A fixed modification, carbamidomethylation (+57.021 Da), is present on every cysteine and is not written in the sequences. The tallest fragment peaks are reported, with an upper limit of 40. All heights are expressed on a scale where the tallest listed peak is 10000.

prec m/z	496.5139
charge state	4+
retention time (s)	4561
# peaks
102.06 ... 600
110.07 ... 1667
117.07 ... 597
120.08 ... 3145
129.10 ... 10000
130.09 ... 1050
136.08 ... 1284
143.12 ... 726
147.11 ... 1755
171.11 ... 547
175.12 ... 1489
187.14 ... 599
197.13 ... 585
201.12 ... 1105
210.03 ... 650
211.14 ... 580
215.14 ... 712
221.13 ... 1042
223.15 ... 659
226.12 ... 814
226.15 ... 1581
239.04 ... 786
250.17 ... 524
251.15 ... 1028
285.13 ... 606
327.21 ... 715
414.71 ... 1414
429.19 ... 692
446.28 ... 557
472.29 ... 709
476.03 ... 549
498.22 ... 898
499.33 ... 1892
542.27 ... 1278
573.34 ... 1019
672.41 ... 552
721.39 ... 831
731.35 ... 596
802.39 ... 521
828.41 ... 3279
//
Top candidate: SGFHLPYKPKPPQETEK
Match confidence: fairly high, 90%
Other contenders: none found
Calculated monoisotopic mass: 1982.0262 Da
Mass error: +0.2 ppm
Cleavages seen: 6 of 16
Protein match: RNA-binding protein NOB1 (NOB1, Q9ULX3)
Observed mass: 1982.026 Da
Ion assignments: 129.10 [y1-H2O], 828.41 [y7], 120.08 [Imm-F], 147.11 [y1], 110.07 [Imm-H], 414.71 [y7^2+], 136.08 [Imm-Y], 542.27 [b5], 130.09 [y1-NH3], 721.39 [y12^2+], 429.19 [b4], 102.06 [Imm-E], 117.07 [a2], 731.35 [y6], 802.39 [b7]

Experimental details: Organism of origin: Homo sapiens. The sample: strain: primary erythroid progenitor (CFU-E) cells; material: whole cell lysate; clinical group: healthy donor; treatment: unstimulated, growth factor deprived; method: label-free LC-MS/MS, Q Exactive. Frag. method: HCD.